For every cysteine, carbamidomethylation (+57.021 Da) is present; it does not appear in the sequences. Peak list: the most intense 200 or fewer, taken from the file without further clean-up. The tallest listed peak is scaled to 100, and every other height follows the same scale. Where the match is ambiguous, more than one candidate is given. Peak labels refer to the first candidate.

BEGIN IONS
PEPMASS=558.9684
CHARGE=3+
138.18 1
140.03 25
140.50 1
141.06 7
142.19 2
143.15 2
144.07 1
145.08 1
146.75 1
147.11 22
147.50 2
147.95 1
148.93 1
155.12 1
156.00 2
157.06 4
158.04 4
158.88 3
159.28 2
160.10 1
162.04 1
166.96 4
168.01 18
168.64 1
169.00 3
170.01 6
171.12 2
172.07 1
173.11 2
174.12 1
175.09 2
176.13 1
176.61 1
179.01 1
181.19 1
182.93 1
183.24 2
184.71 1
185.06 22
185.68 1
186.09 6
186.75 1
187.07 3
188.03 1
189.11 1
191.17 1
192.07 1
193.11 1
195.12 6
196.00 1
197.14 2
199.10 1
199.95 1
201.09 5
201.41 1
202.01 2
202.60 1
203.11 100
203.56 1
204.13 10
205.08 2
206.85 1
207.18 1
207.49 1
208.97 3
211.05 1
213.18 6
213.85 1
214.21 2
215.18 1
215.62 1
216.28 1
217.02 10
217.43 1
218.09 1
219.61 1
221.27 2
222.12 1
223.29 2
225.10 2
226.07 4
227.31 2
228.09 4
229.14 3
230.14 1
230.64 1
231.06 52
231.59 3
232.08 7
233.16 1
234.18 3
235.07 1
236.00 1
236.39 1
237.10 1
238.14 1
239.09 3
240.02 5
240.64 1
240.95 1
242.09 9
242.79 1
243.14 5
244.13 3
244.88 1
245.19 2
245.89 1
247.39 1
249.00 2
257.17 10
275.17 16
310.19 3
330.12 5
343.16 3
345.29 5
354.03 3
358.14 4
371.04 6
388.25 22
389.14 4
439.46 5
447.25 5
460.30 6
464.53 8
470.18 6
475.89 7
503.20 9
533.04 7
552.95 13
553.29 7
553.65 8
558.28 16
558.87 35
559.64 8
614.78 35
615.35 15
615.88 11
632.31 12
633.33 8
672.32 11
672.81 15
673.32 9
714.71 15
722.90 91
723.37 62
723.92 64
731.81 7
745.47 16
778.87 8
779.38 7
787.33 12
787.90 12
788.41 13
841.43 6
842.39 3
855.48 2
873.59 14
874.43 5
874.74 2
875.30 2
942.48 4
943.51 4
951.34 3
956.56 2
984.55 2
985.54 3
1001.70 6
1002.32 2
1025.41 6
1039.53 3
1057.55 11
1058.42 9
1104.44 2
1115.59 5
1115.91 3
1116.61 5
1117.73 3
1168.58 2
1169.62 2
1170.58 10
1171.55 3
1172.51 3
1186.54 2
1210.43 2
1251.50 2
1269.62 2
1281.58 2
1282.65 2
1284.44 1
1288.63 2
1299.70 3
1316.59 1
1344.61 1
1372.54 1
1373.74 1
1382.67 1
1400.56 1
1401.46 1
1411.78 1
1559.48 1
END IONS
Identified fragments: y1 +K = 147.11, y2 +K = 275.17, y3 +I = 388.25, y4 +D = 503.20, y5 +E = 632.31, y6 +L = 745.47, y7 +K = 873.59, y8 +Q = 1001.70, y9 +N = 1115.59, y10^2 +L = 614.78, y11^2 +D = 672.81, y12^2 +T = 722.90, y13^2 +E = 787.90, b2 +TE = 231.06, b4 +TD = 447.25, y2-H2O = 257.17, y7-H2O = 855.48, y8-NH3 = 984.55, a2 = 203.11, prec-H2O^3 = 552.95, y3 isotope = 389.14, y7 isotope = 874.43
Possible sequences:
* TETDLNQKLEDIKK (high, 99%)
Precursor error: -0.1 ppm | Bonds covered: 13 of 13 | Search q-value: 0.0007 | Neutral mass: 1673.883 Da | Residues the ladder does not order: none

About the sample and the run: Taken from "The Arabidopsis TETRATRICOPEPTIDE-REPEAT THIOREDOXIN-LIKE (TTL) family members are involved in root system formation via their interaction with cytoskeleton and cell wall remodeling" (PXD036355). The biological source of the sample is Arabidopsis thaliana. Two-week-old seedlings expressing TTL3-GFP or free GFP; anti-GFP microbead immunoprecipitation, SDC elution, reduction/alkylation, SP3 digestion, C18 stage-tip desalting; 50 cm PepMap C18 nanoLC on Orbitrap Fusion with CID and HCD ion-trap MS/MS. Proteins were subjected to digestion with trypsin. For these measurements the instrument was Orbitrap Fusion. Expect fragment mass errors of up to 0.5 m/z.